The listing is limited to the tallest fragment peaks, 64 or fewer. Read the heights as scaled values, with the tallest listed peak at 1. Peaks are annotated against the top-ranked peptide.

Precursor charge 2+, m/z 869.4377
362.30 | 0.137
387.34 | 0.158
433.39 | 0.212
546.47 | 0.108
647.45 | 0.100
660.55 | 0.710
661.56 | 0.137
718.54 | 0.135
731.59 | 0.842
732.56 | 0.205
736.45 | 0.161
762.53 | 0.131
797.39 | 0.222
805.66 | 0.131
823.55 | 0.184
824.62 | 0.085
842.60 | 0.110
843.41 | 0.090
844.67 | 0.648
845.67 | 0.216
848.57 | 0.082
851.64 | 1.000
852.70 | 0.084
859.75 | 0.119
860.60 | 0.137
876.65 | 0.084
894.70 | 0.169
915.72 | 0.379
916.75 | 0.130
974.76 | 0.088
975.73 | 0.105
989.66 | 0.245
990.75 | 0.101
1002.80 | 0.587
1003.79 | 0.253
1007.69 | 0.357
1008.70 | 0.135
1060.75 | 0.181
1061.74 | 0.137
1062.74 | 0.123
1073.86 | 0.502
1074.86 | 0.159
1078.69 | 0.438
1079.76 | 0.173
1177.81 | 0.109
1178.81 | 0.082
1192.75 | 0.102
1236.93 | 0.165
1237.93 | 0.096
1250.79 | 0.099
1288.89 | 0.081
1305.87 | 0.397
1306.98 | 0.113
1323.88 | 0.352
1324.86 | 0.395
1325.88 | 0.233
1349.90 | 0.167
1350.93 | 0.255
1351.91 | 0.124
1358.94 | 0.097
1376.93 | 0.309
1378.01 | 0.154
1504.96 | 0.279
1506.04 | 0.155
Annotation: 362.30 y3 +QSK; 433.39 y4 +A; 546.47 y5 +L; 660.55 y6 +N; 731.59 y7 +A; 844.67 y8 +L; 915.72 y9 +A; 1002.80 y10 +S; 1073.86 y11 +A; 1236.93 y12 +Y; 1323.88 y13 +S; 736.45 b7; 823.55 b8 +S; 894.70 b9 +A; 1007.69 b10 +L; 1078.69 b11 +A; 1192.75 b12 +N; 1305.87 b13 +L; 1376.93 b14 +A; 1504.96 b15 +Q; 647.45 b6-H2O; 718.54 b7-H2O; 876.65 b9-H2O; 989.66 b10-H2O; 1060.75 b11-H2O; 1288.89 b13-NH3; 1358.94 b14-H2O; 387.34 a4; 860.60 p-H2O^2; 661.56 y6 13C; 732.56 y7 13C; 824.62 b8 13C; 845.67 y8 13C; 916.75 y9 13C; 990.75 b10-H2O 13C; 1003.79 y10 13C; 1008.70 b10 13C; 1061.74 b11-H2O 13C; 1074.86 y11 13C; 1079.76 b11 13C; 1237.93 y12 13C; 1306.98 b13 13C; 1378.01 b14 13C; 1506.04 b15 13C
Top hit: GVEESYASALANLAQSK - 0.99
Mods: none
Calculated monoisotopic mass: 1736.8581 Da
Matched intensity: 74%
Precursor neutral mass: 1736.861 Da
Cleavage: one end was not made by the enzyme
Order not shown by the fragments: G1-E4, S16-K17

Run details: Organism(s): Selaginella moellendorffii. Sample conditions: run type: fraction series; material: green tissue; extract: native protein extract, size exclusion chromatography; fraction: SEC fraction 12. Protein cleavage by trypsin. The experiment used Orbitrap Fusion Lumos as its mass spectrometer. Expect fragment mass errors of up to 0.5 m/z.